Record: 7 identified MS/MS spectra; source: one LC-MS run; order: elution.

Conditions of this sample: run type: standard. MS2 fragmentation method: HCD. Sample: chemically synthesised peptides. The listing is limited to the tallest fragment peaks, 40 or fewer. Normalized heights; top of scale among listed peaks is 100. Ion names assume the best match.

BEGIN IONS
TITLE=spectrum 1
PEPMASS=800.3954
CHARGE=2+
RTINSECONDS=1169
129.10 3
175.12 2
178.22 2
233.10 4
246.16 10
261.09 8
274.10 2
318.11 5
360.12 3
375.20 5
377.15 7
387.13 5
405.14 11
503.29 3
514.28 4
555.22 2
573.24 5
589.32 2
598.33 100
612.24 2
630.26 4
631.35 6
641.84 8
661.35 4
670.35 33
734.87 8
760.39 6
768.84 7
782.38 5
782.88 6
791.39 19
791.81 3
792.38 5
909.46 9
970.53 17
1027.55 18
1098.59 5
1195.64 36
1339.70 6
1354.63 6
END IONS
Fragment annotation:
y1 +R: 175.12
y2 +A: 246.16
y3 +E: 375.20
y4 +K: 503.29
y5 +Q: 631.35
y6 +E: 760.39
y8 +PI: 970.53
y9 +G: 1027.55
y9^2+: 514.28
y10 +A: 1098.59
y11 +P: 1195.64
y11^2+: 598.33
y12^2+ +S: 641.84
y13 +G: 1339.70
y13^2+: 670.35
y14^2+ +E: 734.87
b2 +ME: 261.09
b3 +G: 318.11
b4 +S: 405.14
b6 +PA: 573.24
b7 +G: 630.26
b13: 1354.63
y11-18^2+: 589.32
y13-18^2+: 661.35
b4-18: 387.13
b6-18: 555.22
b7-18: 612.24
a2: 233.10
a4: 377.15
parent-18^2+: 791.39
internal-EGS: 274.10
Call: MEGSPAGPIEQKEAR 99%
Measured neutral mass: 1598.776 Da

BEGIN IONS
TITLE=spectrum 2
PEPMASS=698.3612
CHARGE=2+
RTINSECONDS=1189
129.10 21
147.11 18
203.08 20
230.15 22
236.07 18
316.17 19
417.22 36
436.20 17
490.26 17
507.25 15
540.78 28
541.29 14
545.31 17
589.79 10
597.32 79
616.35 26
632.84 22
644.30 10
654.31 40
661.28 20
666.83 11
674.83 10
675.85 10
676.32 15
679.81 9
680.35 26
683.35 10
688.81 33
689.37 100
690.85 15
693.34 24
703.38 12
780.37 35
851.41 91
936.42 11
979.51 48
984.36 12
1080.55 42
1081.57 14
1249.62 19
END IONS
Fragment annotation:
y1 +K: 147.11
y4 +SSD: 436.20
y5 +A: 507.25
y7 +SV: 693.34
y8 +S: 780.37
y9 +A: 851.41
y10 +K: 979.51
y10^2+: 490.26
y11 +T: 1080.55
y11^2+: 540.78
y12^2+ +L: 597.32
y13^2+ +A: 632.84
b2 +MA: 203.08
b3 +L: 316.17
b4 +T: 417.22
b5 +K: 545.31
b6 +A: 616.35
b7 +S: 703.38
b13: 1249.62
y1-18: 129.10
y7-17: 676.32
parent-18^2+: 689.37
internal-TK: 230.15
Call: MALTKASSVASSDK 99%
Measured neutral mass: 1394.708 Da

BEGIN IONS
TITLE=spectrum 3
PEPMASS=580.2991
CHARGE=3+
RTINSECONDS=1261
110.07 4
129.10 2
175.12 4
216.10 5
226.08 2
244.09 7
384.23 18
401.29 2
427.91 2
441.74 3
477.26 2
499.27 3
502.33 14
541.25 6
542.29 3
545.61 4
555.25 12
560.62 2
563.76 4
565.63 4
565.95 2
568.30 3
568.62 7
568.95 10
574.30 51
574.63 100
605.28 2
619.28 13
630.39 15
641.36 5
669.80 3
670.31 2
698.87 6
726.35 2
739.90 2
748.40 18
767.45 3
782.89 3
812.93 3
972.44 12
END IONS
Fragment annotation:
y1 +R: 175.12
y3 +IL: 401.29
y4 +T: 502.33
y5 +Q: 630.39
y6 +H: 767.45
y6^2+: 384.23
y7^2+ +D: 441.74
y8^2+ +A: 477.26
y11^2+ +RTA: 641.36
y12^2+ +D: 698.87
y13^2+ +V: 748.40
y13^3+: 499.27
y14^2+ +E: 812.93
y14^3+: 542.29
b2 +NE: 244.09
b9: 972.44
b10^2+ +H: 555.25
b11^2+ +Q: 619.28
b12^2+ +T: 669.80
b13^2+ +I: 726.35
b14^2+ +L: 782.89
b2-18: 226.08
a2: 216.10
parent-18^3+: 574.30
parent-17^3+: 574.63
immonium H: 110.07
Call: NEVDRTAADHQTILR 99%
Measured neutral mass: 1737.875 Da

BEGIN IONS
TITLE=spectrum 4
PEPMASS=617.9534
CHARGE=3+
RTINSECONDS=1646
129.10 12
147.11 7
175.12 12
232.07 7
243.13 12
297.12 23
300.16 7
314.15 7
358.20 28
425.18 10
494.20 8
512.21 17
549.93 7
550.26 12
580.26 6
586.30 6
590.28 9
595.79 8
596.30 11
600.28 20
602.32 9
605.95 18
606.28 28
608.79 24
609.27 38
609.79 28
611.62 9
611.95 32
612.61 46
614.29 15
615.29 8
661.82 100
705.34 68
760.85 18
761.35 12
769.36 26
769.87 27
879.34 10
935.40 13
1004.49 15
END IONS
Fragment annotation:
y1 +R: 175.12
y10^2+: 661.82
y11^2+ +S: 705.34
y12^2+ +Q: 769.36
y12-17^2+: 760.85
b3-18: 297.12
b4-18: 425.18
b5-18: 512.21
b6-18: 609.27
parent-18^3+: 611.95
internal-GQQ: 314.15
y12^2+ M+1: 769.87
Call: EGQQSPEQWQKMYGR 90%
Measured neutral mass: 1850.838 Da

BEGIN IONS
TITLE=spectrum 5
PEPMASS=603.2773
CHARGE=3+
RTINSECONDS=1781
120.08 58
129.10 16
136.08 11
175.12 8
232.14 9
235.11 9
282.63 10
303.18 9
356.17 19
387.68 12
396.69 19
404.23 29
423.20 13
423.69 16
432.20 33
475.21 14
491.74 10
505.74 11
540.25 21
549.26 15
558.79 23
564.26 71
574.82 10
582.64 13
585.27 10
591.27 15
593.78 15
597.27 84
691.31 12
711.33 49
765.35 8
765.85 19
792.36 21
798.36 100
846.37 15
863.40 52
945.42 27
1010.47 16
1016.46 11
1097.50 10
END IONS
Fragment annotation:
y1 +R: 175.12
y2 +G: 232.14
y3 +A: 303.18
y4 +T: 404.23
y5 +C(+57.02): 564.26
y5^2+: 282.63
y6 +F: 711.33
y6^2+: 356.17
y7 +S: 798.36
y8 +F: 945.42
y9 +A: 1016.46
b6: 792.36
b6^2+: 396.69
b7 +A: 863.40
b7^2+: 432.20
b8 +F: 1010.47
b8^2+: 505.74
b9 +S: 1097.50
b9^2+: 549.26
b6-18^2+: 387.68
b7-17: 846.37
b7-18^2+: 423.20
b7-17^2+: 423.69
b9-18^2+: 540.25
parent-18^3+: 597.27
internal-FS: 235.11
immonium F: 120.08
immonium Y: 136.08
Call: QYRESQAFSFC(+57.02)TAGR 99%
Measured neutral mass: 1806.810 Da

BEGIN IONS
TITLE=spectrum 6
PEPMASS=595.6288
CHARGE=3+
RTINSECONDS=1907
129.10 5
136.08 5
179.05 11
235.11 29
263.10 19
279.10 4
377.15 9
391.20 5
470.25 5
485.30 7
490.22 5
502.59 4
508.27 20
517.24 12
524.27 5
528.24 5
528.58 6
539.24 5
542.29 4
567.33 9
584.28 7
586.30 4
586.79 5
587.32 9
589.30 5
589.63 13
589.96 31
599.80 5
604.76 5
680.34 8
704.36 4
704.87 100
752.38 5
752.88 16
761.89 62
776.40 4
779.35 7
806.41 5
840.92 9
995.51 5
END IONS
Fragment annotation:
y9^2+: 542.29
y10^2+ +D: 599.80
y12^2+ +PL: 704.87
y12^3+: 470.25
y13^2+ +N: 761.89
y13^3+: 508.27
b2 +DF: 263.10
b3 +N: 377.15
y1-18: 129.10
a2: 235.11
parent-18^3+: 589.63
parent-17^3+: 589.96
Call: DFNPLDVHKIQNGC(+57.02)K 90%
Measured neutral mass: 1783.865 Da

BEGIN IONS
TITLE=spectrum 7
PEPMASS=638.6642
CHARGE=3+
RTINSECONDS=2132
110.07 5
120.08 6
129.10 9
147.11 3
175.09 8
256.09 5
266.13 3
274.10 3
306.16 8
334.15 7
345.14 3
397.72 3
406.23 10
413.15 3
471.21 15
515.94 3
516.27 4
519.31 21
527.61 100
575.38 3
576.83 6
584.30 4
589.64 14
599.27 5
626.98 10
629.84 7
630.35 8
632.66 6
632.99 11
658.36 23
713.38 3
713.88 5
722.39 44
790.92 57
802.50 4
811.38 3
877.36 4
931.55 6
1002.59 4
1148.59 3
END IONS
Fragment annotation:
y7^2+: 406.23
y9^2+ +LL: 519.31
y10^2+ +D: 576.83
y11^2+ +Y: 658.36
y12^2+ +Q: 722.39
y13^2+ +H: 790.92
y13^3+: 527.61
y14^3+ +W: 589.64
b2 +FW: 334.15
b3 +H: 471.21
b4 +Q: 599.27
b6 +YD: 877.36
y7-17^2+: 397.72
y12-18^2+: 713.38
y12-17^2+: 713.88
a2: 306.16
parent-18^3+: 632.66
parent-17^3+: 632.99
internal-HQ: 266.13
immonium H: 110.07
immonium F: 120.08
Call: FWHQYDLLPGPQRTR 90%
Measured neutral mass: 1912.971 Da